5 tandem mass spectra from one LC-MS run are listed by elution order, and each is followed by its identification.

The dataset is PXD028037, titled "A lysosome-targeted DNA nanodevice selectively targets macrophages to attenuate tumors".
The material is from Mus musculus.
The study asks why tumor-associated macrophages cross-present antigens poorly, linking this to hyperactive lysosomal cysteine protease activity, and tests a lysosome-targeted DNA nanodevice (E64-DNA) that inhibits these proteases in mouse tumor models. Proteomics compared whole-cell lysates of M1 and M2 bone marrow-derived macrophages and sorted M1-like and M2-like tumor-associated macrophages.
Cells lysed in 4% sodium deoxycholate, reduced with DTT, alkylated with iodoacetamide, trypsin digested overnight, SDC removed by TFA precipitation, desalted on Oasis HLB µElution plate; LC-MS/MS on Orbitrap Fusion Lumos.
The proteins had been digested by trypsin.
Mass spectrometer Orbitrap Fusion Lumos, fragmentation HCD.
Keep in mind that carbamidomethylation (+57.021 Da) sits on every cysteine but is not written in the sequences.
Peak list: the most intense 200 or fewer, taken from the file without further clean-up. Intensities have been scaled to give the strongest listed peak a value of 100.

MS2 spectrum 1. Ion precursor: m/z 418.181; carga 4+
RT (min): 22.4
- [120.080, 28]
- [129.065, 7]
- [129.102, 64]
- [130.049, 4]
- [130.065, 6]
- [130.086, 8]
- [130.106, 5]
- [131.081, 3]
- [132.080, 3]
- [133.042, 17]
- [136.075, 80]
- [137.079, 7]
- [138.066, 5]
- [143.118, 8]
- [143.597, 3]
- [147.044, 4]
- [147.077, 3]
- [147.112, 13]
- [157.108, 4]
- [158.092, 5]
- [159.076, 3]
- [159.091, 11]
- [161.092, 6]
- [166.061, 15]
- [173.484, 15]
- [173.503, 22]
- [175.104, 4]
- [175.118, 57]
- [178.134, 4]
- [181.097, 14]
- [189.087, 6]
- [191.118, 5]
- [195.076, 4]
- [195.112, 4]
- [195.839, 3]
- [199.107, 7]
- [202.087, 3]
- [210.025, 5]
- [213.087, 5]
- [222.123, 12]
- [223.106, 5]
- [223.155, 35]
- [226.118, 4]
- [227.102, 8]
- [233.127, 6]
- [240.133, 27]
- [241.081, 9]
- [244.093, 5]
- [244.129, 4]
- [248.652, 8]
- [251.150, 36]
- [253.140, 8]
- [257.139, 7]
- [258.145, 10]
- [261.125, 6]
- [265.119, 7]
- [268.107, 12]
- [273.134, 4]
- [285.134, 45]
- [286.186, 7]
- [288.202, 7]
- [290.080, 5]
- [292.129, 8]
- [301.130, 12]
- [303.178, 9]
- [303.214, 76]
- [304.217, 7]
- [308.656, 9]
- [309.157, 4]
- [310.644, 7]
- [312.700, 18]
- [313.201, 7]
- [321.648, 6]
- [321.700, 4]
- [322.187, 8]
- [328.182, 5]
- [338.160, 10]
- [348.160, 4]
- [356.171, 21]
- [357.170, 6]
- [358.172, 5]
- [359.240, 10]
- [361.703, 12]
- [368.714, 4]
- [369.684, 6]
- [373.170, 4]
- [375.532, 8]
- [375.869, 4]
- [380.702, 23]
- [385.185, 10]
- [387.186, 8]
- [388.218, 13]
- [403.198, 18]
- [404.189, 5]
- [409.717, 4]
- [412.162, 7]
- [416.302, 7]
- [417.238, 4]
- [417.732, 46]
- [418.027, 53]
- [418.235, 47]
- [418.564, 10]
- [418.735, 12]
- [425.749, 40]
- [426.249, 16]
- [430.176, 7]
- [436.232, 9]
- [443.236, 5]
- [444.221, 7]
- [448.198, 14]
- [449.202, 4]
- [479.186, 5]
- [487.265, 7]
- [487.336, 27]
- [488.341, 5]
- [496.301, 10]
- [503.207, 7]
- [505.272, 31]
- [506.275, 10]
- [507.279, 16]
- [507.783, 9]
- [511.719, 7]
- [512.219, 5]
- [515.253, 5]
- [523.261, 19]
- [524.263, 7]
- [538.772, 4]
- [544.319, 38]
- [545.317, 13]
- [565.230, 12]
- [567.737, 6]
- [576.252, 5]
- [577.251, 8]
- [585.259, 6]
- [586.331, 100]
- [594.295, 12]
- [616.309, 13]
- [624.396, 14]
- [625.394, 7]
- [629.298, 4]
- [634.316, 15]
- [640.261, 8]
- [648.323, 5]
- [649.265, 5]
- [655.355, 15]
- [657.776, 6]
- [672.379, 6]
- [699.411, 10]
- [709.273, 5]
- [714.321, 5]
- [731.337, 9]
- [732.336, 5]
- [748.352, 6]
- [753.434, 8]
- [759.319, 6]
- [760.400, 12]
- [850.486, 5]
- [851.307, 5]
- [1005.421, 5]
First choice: AFHYECNNESDKR [firm]
What each peak is: 136.08 immonium Y, 303.21 y2, 175.12 y1, 505.27 y4, 120.08 immonium F, 356.17 b3, 133.04 immonium C(cam), 634.32 y5, 448.20 int. FHY, 616.31 y5-H2O, 338.16 b3-H2O, 506.28 y4 13C, 731.34 y6-NH3, 308.66 y5-H2O++, 253.14 y4++, 503.21 y8-NH3++, 511.72 y8++, 487.27 y4-H2O, 304.22 y2 13C, 286.19 y2-NH3, 137.08 immonium Y 13C, 748.35 y6, 657.78 y10++, 649.27 y10-NH3++, 732.34 y6-NH3 13C, 191.12 a2, 158.09 y1-NH3, 512.22 y8++ 13C, 449.20 int. FHY 13C, 157.11 y1-H2O, 309.16 y5-H2O++ 13C, 143.60 y2-NH3++

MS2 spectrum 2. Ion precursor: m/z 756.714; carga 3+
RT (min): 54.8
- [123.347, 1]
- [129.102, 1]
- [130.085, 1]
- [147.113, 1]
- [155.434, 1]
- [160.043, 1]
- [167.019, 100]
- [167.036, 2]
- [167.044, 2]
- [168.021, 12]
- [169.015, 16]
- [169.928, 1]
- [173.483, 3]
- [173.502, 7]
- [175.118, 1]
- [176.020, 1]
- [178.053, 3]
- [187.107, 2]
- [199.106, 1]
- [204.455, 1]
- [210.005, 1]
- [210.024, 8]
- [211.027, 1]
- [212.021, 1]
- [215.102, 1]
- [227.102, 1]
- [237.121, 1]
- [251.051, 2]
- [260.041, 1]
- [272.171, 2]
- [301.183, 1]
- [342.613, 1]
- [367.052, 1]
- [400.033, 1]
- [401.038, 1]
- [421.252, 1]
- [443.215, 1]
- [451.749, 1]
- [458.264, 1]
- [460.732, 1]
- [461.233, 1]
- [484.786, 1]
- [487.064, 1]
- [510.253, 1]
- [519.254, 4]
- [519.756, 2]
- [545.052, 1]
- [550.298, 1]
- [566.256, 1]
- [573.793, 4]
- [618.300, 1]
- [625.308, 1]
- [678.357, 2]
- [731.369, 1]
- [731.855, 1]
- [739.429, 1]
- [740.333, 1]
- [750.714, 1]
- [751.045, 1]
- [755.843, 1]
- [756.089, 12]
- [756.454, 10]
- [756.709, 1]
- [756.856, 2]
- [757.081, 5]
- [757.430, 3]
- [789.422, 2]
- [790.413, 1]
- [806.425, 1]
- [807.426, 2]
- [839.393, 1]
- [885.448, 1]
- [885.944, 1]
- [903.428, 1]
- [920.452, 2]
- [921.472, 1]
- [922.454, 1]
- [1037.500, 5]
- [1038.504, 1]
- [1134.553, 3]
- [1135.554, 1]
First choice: EVEHAKIPEPTPTVDSHEPR [good]
What each peak is: 1037.50 y9, 519.25 y9++, 789.42 b7-H2O, 807.43 b7, 272.17 y2, 519.76 y9++ 13C, 1038.50 y9 13C, 625.31 y5, 740.33 y6, 618.30 y11++, 751.05 prec-H2O+++ 13C, 756.71 prec+++, 750.71 prec-H2O+++, 175.12 y1, 839.39 y7, 790.41 b7-NH3, 566.26 b5, 510.25 y9-H2O++

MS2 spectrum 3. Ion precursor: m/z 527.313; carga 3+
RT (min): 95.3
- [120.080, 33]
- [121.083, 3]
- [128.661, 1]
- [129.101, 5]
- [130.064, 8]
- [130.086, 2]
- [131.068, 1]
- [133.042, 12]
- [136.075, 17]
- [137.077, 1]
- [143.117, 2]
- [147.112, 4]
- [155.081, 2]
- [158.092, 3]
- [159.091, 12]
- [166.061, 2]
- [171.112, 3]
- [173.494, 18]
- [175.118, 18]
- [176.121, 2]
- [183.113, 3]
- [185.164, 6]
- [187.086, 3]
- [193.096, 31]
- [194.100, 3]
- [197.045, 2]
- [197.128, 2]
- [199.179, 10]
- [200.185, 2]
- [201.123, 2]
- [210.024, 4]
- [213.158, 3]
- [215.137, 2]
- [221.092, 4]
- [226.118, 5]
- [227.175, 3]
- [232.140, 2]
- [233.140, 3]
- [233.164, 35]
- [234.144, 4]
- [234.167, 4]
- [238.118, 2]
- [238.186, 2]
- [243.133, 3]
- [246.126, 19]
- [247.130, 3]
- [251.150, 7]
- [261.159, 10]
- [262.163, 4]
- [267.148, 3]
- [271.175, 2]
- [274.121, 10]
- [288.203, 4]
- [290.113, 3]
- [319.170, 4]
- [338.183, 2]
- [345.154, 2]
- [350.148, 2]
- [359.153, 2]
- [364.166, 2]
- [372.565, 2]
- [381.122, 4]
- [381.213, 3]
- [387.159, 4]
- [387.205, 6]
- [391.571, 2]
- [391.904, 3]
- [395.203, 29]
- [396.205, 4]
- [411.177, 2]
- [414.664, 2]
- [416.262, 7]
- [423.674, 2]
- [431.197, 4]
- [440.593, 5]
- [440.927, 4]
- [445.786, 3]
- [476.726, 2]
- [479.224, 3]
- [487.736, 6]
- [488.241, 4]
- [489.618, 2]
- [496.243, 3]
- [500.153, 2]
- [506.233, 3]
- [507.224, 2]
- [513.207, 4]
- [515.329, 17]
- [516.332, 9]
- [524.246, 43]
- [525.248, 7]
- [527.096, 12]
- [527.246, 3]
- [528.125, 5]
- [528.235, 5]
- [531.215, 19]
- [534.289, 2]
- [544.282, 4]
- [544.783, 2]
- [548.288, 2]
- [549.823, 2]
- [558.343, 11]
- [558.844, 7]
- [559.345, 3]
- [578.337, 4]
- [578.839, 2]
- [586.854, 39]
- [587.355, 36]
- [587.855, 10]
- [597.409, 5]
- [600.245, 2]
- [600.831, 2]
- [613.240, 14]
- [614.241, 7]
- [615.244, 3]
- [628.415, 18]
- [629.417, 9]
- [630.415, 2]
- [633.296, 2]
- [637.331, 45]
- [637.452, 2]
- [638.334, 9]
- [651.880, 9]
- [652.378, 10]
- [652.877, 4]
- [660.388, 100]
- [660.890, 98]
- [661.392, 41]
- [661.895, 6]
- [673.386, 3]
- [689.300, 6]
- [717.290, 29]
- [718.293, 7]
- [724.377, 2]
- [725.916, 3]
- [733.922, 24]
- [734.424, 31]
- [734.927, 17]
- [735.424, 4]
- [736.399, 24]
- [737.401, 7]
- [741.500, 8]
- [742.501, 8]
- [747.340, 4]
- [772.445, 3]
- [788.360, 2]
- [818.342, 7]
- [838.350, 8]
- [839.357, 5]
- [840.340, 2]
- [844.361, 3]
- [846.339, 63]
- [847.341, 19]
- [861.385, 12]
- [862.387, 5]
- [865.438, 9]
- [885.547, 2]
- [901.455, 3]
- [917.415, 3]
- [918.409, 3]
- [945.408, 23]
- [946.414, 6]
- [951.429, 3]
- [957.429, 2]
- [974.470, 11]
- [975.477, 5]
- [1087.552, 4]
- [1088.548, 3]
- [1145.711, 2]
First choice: LFFGPQHRPVILR [firm]
What each peak is: 660.39 y11++, 660.89 y11++ 13C, 661.39 y11++ 13C2, 586.85 y10++, 587.36 y10++ 13C, 233.16 a2, 120.08 immonium F, 734.42 y12++ 13C, 733.92 y12++, 175.12 y1, 734.93 y12++ 13C2, 558.34 y9++, 587.86 y10++ 13C2, 261.16 b2, 652.38 y11-NH3++ 13C, 651.88 y11-NH3++, 558.84 y9++ 13C, 661.90 y11++ 13C3, 597.41 y5, 440.59 y11+++, 652.88 y11-NH3++ 13C2, 578.34 y10-NH3++, 288.20 y2, 234.17 a2 13C, 440.93 y11+++ 13C, 735.42 y12++ 13C3, 262.16 b2 13C, 445.79 y7++, 158.09 y1-NH3, 121.08 immonium F 13C, 559.35 y9++ 13C2, 578.84 y10-NH3++ 13C, 489.62 y12+++, 391.57 y10+++, 271.18 y2-NH3, 176.12 y1 13C
Apparently also in the isolation window: GYCLIINNHDFSK (3+), giving 147.11 y1, 221.09 b2, 234.14 y2, 381.12 b3, 381.21 y3, 496.24 y4, 633.30 y5, 747.34 y6, 861.39 y7, 974.47 y8, 1087.55 y9

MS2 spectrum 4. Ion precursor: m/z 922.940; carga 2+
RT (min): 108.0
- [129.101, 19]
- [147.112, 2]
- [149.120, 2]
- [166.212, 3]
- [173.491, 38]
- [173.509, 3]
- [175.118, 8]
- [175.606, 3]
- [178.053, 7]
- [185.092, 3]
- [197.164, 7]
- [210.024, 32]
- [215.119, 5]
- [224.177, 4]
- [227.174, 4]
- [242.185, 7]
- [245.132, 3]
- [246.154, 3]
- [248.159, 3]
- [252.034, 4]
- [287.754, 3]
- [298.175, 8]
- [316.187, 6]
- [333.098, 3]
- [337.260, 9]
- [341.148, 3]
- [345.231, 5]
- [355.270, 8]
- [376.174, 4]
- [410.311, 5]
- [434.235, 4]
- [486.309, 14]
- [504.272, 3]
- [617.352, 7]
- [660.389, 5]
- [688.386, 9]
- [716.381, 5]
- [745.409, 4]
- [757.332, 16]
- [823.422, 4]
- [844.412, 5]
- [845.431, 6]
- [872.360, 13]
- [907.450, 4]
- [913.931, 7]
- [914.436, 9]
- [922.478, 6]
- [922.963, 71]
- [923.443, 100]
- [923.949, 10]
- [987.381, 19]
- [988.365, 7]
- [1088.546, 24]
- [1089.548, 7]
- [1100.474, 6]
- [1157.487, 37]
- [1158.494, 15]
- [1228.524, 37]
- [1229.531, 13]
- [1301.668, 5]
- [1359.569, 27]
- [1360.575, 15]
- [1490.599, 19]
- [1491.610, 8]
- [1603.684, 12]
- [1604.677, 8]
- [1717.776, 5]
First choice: KLLMMAGIDDCYTSAR [firm]
What each peak is: 1157.49 y10, 1228.52 y11, 1359.57 y12, 1088.55 b10, 1490.60 y13, 987.38 y8, 757.33 y6, 1360.58 y12 13C, 1158.49 y10 13C, 486.31 b4, 1229.53 y11 13C, 872.36 y7, 1603.68 y14, 688.39 b6, 337.26 b3-H2O, 914.44 prec-H2O++ 13C, 355.27 b3, 1604.68 y14 13C, 1491.61 y13 13C, 175.12 y1, 617.35 b5, 1089.55 b10 13C, 913.93 prec-H2O++, 242.19 b2, 1100.47 y9, 660.39 a6, 376.17 int. LMM, 224.18 b2-H2O, 745.41 b7, 434.24 y4, 227.17 int. LL, 246.15 y2, 245.13 int. LM

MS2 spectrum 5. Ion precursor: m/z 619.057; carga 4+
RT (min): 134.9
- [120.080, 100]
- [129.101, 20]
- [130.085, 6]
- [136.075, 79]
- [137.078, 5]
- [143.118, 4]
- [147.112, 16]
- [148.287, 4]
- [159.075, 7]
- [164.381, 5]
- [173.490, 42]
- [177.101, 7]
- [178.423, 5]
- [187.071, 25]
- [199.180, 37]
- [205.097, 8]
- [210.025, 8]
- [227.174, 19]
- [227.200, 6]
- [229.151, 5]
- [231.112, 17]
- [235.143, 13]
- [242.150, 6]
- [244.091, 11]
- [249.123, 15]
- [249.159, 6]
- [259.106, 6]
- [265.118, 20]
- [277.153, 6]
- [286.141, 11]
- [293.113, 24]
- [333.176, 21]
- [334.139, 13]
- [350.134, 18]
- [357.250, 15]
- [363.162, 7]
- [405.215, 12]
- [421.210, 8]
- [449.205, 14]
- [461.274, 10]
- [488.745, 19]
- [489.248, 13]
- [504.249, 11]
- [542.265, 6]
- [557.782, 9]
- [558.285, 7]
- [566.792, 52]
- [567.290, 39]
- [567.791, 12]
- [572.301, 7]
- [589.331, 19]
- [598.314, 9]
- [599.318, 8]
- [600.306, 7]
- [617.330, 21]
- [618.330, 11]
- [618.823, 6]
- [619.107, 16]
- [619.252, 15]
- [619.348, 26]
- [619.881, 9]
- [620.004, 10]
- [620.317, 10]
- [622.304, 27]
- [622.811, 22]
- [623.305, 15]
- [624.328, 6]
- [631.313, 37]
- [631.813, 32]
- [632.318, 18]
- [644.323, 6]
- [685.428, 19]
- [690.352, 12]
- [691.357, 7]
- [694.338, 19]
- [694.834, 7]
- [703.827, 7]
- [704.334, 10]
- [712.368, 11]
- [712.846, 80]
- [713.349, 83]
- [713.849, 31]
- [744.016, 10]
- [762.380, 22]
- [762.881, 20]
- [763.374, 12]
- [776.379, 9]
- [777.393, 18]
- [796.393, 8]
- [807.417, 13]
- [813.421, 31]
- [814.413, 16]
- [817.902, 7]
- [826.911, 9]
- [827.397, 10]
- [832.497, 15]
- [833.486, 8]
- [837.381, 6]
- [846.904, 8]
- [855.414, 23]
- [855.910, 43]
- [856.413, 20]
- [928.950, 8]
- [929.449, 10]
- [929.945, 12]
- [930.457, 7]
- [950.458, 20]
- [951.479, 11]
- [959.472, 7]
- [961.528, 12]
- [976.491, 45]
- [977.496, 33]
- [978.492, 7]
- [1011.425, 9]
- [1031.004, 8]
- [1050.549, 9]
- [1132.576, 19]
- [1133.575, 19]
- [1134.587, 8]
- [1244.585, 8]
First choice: ILGEGFFGEVYEGVYTNHKGEK [firm]
What each peak is: 120.08 immonium F, 713.35 y12++ 13C, 712.85 y12++, 136.08 immonium Y, 566.79 y10++, 976.49 y8, 855.91 y15++ 13C, 567.29 y10++ 13C, 199.18 a2, 631.31 y11++, 977.50 y8 13C, 631.81 y11++ 13C, 713.85 y12++ 13C2, 813.42 y7, 622.30 y11-H2O++, 187.07 int. GE, 293.11 int. YE, 855.41 y15++, 762.38 y13++, 622.81 y11-H2O++ 13C, 333.18 y3, 617.33 b6, 950.46 b9, 265.12 int. YT, 762.88 y13++ 13C, 856.41 y15++ 13C2, 129.10 y1-H2O, 589.33 a6, 227.17 b2, 488.75 y8++, 1132.58 y10, 1133.58 y10 13C, 632.32 y11++ 13C2, 350.13 int. YEG, 147.11 y1, 449.21 int. GEVY, 334.14 int. EGF, 489.25 y8++ 13C, 929.95 y16++ 13C2, 567.79 y10++ 13C2, 712.37 y6, 244.09 int. GEG, 286.14 int. GEV, 618.33 b6 13C, 929.45 y16++ 13C, 704.33 y12-NH3++, 461.27 y4, 826.91 y14++, 557.78 y10-H2O++, 776.38 b21+++, 1244.59 y11-NH3, 1134.59 y10 13C2, 928.95 y16++, 846.90 y15-NH3++, 421.21 y11+++, 796.39 y7-NH3, 205.10 int. GF, 1031.00 y18++, 558.29 y10-H2O++ 13C, 959.47 y8-NH3, 159.08 int. GE-CO, 817.90 y14-H2O++, 177.10 int. GF-CO, 703.83 y12-H2O++, 978.49 y8 13C2, 130.09 y1-NH3, 137.08 immonium Y 13C